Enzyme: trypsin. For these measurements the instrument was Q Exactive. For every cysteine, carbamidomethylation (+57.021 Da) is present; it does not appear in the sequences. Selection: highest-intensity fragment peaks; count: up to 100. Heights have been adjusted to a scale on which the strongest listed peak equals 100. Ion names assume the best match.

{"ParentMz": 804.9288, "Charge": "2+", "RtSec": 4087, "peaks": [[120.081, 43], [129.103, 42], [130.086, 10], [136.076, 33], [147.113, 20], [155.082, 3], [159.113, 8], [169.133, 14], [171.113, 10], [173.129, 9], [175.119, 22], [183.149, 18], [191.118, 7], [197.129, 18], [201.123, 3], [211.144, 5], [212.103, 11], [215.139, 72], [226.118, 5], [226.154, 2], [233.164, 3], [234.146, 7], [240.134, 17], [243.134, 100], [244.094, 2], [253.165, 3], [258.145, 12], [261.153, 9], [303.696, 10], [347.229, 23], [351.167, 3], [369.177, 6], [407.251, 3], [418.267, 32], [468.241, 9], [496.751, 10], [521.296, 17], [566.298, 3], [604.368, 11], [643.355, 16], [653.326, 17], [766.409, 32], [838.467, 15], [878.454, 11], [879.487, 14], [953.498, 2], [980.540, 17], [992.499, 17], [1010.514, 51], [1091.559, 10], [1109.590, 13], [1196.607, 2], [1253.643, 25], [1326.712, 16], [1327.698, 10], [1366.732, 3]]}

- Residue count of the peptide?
  Peptide length = 16 residues.

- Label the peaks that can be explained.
  147.113 y1, 347.229 y3, 418.267 y4, 604.368 y6, 838.467 y8, 953.498 y9, 1010.514 y10, 1109.590 y11, 1196.607 y12, 1253.643 y13, 1366.732 y14, 243.134 b2, 129.103 y1-H2O, 130.086 y1-NH3, 468.241 y9-H2O^2, 992.499 y10-H2O, 496.751 y10-H2O^2, 215.139 a2, 171.113 internal IG, 173.129 internal SL-CO, 201.123 internal SL, 240.134 internal IGS-H2O, 258.145 internal IGS, 120.081 imm. F

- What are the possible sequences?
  {"IEIGSVGDSFSVASLK": "99%"}

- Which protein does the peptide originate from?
  Probable aquaporin TIP2-2 (TIP2-2, Q41975), residues 4 to 19.

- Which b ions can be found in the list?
  b2.